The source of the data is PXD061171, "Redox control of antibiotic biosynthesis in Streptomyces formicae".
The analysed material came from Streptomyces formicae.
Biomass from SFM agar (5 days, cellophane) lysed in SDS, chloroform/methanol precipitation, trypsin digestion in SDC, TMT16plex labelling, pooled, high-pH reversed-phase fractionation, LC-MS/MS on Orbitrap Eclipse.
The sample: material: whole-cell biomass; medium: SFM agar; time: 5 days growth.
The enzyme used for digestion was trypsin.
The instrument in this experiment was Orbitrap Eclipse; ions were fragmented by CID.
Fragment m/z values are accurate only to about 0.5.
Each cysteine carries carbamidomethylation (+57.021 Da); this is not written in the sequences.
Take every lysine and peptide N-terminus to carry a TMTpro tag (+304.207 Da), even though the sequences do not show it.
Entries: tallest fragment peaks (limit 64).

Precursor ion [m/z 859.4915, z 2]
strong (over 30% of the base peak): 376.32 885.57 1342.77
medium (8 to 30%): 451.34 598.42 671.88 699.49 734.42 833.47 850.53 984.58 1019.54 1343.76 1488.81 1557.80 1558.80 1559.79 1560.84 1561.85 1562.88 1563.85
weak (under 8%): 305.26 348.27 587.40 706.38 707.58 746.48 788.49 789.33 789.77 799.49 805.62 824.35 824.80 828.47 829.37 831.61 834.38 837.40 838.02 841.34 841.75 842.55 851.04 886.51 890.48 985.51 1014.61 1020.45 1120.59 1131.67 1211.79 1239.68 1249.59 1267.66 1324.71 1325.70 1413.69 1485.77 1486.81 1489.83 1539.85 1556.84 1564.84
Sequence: APNFVGETFK
Certainty: confident
Error: -0.7 ppm
Species: Streptomyces formicae
Precursor neutral mass: 1716.968 Da
Annotated peaks: a1 at 348.27, b1 at 376.32, y1 at 451.34, b3 at 587.40, y2 at 598.42, y9²⁺ at 671.88, y3 at 699.49, a4 at 706.38, b4 at 734.42, y4 at 828.47, y4 M+1 at 829.37, b5 at 833.47, b5 M+1 at 834.38, prec-H2O²⁺ at 850.53, y5 at 885.57, y5 M+1 at 886.51, b6 at 890.48, y6 at 984.58, y6 M+1 at 985.51, b7 at 1019.54, b7 M+1 at 1020.45, b8 at 1120.59, y7 at 1131.67, b9-H2O at 1249.59, b9 at 1267.66, y9-H2O at 1324.71, y9-NH3 at 1325.70, y9 at 1342.77, y9 M+1 at 1343.76